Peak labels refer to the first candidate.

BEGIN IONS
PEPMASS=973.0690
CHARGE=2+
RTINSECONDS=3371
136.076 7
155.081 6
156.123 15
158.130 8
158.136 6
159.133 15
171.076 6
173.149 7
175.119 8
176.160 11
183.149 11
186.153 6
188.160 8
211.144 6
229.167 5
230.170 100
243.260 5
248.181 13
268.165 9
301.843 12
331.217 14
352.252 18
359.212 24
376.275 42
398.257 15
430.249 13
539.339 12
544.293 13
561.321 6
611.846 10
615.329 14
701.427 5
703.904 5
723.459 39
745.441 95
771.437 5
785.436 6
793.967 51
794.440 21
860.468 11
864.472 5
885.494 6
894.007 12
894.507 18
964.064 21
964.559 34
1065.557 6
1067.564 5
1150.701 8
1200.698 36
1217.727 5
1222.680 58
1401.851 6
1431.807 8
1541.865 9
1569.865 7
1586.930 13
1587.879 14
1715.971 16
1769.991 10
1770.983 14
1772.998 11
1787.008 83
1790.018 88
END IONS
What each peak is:
mz,ion
136.08,Imm-Y
230.17,whole tag
331.22,a1
359.21,b1
376.28,y1
430.25,b2
539.34,y2
544.29,b3
611.85,b7^2+
615.33,b4
701.43,y8^2+
703.90,b9^2+
723.46,y4
785.44,b10^2+
793.97,y10^2+
860.47,y5
964.06,prec-H2O^2+
964.56,prec-NH3^2+
1200.70,y6-NH3
1217.73,y6
1222.68,b7
1401.85,y8
1541.87,a10
1569.87,b10
1586.93,y10
Possible identities:
1) [+229.1629]-EANAIK[+229.1629]DALYK[+229.1629] plus a sodium ion in place of a proton (+21.982 Da), site not determined, good, 90%

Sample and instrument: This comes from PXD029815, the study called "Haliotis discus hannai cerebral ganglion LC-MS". Biological source: Haliotis discus hannai. Sample details: run type: fraction series; material: cerebral ganglion; time of day: 00:00 (group D) and 12:00 (group L) mixed in TMT set. Cleavage enzyme: trypsin. Instrument: LTQ FT; fragmentation: HCD.